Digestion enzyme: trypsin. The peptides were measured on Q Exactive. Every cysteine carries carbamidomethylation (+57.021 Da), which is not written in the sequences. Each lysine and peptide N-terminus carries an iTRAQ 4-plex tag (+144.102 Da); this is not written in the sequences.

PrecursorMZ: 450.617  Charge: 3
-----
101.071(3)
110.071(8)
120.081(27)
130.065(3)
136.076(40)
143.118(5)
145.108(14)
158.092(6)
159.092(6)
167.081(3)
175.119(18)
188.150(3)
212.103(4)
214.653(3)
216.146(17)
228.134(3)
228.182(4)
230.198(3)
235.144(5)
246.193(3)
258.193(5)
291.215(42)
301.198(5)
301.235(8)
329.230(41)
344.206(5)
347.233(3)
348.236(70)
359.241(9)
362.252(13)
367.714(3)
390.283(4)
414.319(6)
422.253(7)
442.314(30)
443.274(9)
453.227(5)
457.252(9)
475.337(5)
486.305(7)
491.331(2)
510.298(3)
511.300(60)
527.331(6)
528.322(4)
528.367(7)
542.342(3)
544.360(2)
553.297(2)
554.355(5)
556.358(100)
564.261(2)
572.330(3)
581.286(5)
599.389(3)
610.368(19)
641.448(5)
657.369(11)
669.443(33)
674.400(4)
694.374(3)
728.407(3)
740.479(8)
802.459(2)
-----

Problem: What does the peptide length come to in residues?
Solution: 10 residues in total.

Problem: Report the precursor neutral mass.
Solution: The calculation (m/z − 1.00728) × 3 returns 1348.829 Da.

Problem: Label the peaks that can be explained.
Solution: immonium Y = 136.076, whole tag = 145.108, a1 = 188.150, b1 = 216.146, internal-IN = 228.134, y1 = 291.215, a2 = 301.235, b2 = 329.230, y2 = 348.236, a3 = 414.319, b3 = 442.314, y3 = 511.300, b4 = 556.358, y4 = 610.368, a5 = 641.448, b5 = 669.443, b6 = 740.479

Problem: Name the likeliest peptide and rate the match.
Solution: AIINLAVYGK
Probability correct: 0.99

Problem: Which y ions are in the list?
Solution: y1, y2, y3 and y4.

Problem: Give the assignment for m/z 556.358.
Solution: That's b4 at m/z 556.358, in other words the first 4 residues (AIIN), charge 1+.

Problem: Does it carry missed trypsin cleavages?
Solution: Zero.